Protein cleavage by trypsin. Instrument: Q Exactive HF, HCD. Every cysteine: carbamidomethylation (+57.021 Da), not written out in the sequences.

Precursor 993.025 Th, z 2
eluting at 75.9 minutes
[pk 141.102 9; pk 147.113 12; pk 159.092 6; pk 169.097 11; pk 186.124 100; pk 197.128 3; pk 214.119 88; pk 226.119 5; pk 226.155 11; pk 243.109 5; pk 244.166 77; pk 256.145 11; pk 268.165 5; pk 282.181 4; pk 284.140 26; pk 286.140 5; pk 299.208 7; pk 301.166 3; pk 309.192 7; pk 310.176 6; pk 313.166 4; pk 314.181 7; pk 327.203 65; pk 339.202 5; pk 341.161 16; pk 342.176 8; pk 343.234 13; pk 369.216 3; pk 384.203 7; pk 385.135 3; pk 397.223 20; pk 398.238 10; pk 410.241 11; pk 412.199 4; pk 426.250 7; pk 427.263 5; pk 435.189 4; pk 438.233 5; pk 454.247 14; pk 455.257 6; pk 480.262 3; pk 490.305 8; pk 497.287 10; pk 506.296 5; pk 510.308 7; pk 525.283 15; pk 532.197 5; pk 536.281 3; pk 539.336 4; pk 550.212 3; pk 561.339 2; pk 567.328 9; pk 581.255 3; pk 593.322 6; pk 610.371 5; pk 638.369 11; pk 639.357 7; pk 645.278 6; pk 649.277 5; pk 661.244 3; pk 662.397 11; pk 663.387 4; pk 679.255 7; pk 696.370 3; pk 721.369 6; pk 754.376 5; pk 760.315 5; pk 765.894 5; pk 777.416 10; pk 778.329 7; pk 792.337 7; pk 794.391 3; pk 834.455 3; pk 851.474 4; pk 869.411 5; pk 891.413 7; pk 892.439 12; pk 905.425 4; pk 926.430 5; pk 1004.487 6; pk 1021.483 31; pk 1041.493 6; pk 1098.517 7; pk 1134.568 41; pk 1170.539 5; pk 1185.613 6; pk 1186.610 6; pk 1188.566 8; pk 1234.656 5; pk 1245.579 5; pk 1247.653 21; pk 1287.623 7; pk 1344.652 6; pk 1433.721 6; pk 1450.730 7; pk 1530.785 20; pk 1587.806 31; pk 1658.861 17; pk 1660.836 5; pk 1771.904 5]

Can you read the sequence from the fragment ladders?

In neutral form, the 2+ precursor at m/z 993.025 has a mass of 1984.035 Da.

y series, reading in from the C-terminus, initial value water plus a proton (19.018):
y1 147.113: +128.095 = K
y2 244.166: +97.053 = P
y3 343.234: +99.068 = V
y4 490.305: +147.071 = F
y5 561.339: +71.034 = A
y6 662.397: +101.058 = T
y7 777.416: +115.019 = D
y8 892.439: +115.023 = D
y9 1021.483: +129.044 = E
y10 1134.568: +113.085 = L/I
y11 1247.653: +113.085 = L/I
y12 1433.721: +186.068 = W
y13 1530.785: +97.064 = P
y14 1587.806: +57.021 = G
y15 1658.861: +71.055 = A
The gap from the last y ion to the whole peptide (MH+) is 326.18, which corresponds to a gap, left open

b series, reading in from the N-terminus, initial value a proton (1.007):
b2 214.119: +213.112 = a gap, perhaps G + R, or N + V
b3 327.203: +113.084 = L/I
b4 398.238: +71.035 = A
b5 455.257: +57.019 = G
b 851.474: +396.217 = a gap, left open

That gives [213.112 Da]LAGPWLLEDDTAFVPK; these steps do not settle the rest. I and L are not distinguished.

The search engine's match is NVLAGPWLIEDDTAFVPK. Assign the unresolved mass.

213.112 = NV (calculated 213.111)
Its calculated mass is 1984.031 Da, and the precursor gives 1984.035.

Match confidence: confident
Annotated peaks:
| m/z | ion |
|---|---|
| 147.11 | y1 |
| 159.09 | immonium W |
| 186.12 | a2 |
| 197.13 | int. VP |
| 214.12 | b2 |
| 226.12 | int. AGP |
| 226.16 | y2-H2O |
| 244.17 | y2 |
| 256.15 | int. PW-CO |
| 284.14 | int. PW |
| 299.21 | a3 |
| 309.19 | b3-H2O |
| 310.18 | b3-NH3 |
| 327.20 | b3 |
| 339.20 | int. LAGP |
| 341.16 | int. GPW |
| 343.23 | y3 |
| 397.22 | int. PWL |
| 398.24 | b4 |
| 412.20 | int. AGPW |
| 427.26 | a5 |
| 435.19 | int. DTAF |
| 438.23 | b5-NH3 |
| 454.25 | int. GPWL |
| 455.26 | b5 |
| 490.31 | y4 |
| 510.31 | int. PWLI |
| 561.34 | y5 |
| 662.40 | y6 |
| 721.37 | b7-NH3 |
| 754.38 | int. PWLIED |
| 765.89 | y13^2 |
| 777.42 | y7 |
| 834.46 | b8-NH3 |
| 851.47 | b8 |
| 892.44 | y8 |
| 1021.48 | y9 |
| 1134.57 | y10 |
| 1247.65 | y11 |
| 1433.72 | y12 |
| 1530.79 | y13 |
| 1587.81 | y14 |
| 1658.86 | y15 |
| 1771.90 | y16 |